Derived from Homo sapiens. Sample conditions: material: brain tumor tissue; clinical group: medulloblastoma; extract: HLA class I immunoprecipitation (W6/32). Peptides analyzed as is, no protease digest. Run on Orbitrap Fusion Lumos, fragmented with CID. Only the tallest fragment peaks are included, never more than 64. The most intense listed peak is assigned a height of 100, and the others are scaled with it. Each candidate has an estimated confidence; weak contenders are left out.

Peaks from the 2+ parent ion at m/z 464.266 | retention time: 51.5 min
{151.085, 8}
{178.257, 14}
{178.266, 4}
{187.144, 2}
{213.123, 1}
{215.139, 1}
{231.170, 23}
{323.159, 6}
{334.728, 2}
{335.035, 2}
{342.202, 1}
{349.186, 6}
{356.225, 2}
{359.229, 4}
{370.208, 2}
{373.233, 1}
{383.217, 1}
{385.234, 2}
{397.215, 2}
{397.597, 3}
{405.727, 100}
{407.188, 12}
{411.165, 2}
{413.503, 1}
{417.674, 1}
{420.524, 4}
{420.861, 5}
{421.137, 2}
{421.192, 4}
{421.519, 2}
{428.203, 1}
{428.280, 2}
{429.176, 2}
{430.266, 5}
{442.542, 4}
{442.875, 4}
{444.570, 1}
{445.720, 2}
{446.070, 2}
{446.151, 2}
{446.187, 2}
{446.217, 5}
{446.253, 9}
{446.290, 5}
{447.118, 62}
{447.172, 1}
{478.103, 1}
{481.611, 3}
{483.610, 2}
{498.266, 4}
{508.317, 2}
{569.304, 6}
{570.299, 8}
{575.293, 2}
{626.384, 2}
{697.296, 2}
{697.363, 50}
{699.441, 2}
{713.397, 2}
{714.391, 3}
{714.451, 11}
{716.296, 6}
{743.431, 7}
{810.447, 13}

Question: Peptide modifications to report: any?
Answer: None to report.

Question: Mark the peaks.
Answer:
- y2, 231.170
- y3, 359.229
- y4, 430.266
- b3, 370.208
- b4, 498.266
- b5, 569.304
- b6, 697.363
- b7, 810.447
- y3-NH3, 342.202

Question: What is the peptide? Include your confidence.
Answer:
- QQIQAQLV: 0.99

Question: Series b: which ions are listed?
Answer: b3, b4, b5, b6 and b7.

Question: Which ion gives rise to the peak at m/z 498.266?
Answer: The ion b4 accounts for m/z 498.266: the first 4 residues (QQIQ), charge 1+.

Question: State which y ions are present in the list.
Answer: y2, y3 and y4.